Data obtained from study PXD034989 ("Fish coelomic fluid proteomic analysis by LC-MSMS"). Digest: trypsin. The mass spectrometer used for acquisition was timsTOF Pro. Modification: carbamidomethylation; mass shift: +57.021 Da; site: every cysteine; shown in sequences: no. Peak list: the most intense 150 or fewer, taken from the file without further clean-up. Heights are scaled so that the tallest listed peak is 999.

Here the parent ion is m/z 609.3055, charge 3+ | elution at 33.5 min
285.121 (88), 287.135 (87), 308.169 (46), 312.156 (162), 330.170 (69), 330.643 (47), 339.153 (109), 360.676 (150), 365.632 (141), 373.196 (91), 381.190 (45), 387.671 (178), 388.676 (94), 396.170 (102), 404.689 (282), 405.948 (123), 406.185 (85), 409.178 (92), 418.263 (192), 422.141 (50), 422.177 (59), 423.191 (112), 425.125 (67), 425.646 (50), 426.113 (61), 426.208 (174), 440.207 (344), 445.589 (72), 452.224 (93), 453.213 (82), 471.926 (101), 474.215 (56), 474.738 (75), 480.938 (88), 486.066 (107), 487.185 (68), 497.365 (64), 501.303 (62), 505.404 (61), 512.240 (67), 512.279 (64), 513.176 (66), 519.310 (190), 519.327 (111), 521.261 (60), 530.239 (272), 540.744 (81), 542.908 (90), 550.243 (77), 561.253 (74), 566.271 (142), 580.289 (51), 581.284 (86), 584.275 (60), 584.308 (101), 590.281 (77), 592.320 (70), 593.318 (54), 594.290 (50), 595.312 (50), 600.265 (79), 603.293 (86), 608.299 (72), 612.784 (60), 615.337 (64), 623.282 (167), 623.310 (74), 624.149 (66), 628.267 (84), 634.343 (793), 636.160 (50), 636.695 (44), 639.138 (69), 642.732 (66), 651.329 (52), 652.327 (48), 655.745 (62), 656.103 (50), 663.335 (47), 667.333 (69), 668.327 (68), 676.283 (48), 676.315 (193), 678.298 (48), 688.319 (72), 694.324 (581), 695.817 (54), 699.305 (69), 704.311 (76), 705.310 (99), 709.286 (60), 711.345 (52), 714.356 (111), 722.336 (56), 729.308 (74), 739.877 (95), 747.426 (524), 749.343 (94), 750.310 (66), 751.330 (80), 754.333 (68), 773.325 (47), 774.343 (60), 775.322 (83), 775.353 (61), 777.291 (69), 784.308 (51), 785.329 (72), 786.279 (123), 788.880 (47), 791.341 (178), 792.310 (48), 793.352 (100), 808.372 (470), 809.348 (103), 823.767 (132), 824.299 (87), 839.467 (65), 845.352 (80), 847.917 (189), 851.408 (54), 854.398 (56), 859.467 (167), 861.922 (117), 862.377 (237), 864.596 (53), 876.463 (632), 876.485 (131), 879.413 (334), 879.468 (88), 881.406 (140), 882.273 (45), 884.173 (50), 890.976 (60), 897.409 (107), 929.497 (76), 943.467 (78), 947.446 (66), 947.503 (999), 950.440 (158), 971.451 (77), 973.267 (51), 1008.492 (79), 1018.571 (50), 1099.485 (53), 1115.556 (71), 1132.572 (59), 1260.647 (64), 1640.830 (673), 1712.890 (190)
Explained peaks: 418.26 [y_4] | 519.31 [y_5] | 634.34 [y_6] | 747.43 [y_7] | 876.46 [y_8] | 947.50 [y_9] | 1132.57 [y_11] | 1260.65 [y_12] | 1640.83 [y_16] | 566.27 [b_6] | 694.32 [b_7] | 808.37 [b_8] | 404.69 [b_8++] | 879.41 [b_9] | 440.21 [b_9++] | 950.44 [b_10] | 501.30 [y_5-H2O] | 929.50 [y_9-H2O] | 1115.56 [y_11-NH3] | 739.88 [y_14-H2O++] | 847.92 [y_17-NH3++] | 676.32 [b_7-H2O] | 339.15 [b_7-NH3++] | 791.34 [b_8-NH3] | 396.17 [b_8-NH3++] | 862.38 [b_9-NH3] | 695.82 [b_14-H2O++] | 851.41 [a_9] | 603.29 [precursor-H2O+++] | 381.19 [internal GSHV] | 452.22 [internal SHVQ]
Best candidate: NAGSHVQNAAELDTALSK
Confidence: 99%
Other contenders: -
Modifications: none
Theoretical neutral mass: 1824.8966 Da
Precursor mass error: -1.1 ppm
Matched intensity: 46%
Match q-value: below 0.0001